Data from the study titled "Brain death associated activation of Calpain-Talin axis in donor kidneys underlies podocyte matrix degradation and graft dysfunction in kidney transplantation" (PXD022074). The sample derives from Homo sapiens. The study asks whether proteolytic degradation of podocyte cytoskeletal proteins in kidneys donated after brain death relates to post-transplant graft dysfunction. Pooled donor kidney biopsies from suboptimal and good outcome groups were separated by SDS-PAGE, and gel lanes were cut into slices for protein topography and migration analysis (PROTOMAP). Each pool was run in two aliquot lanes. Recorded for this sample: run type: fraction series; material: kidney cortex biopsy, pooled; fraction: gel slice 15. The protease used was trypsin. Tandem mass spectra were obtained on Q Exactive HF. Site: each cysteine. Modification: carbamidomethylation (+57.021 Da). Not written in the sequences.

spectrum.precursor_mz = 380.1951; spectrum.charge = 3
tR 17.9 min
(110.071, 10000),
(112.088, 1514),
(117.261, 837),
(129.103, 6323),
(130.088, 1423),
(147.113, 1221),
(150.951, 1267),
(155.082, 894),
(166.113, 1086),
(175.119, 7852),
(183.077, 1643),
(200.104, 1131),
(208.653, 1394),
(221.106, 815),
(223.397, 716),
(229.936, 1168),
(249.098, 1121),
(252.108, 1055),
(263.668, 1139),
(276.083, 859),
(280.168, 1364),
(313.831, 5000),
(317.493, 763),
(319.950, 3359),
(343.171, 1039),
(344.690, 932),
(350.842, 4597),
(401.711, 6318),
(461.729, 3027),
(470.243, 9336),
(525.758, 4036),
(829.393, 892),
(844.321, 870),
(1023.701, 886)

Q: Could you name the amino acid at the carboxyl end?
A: Arginine, i.e. R.

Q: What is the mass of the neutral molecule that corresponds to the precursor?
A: With 1.00728 as the proton mass, (m/z − 1.00728) × 3 = 1137.563 Da.

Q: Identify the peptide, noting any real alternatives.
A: AQHNEVERR (0.99)

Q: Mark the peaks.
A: 110.071 is imm(H), 112.088 is imm(R-NH3), 166.113 is y2++, 175.119 is y1+, 183.077 is b2-NH3+, 200.104 is b2+, 252.108 is internal HN, 280.168 is y4++, 313.831 is y7+++, 344.690 is y5++, 401.711 is y6++, 461.729 is y7-NH3++, 470.243 is y7++, 525.758 is y8-NH3++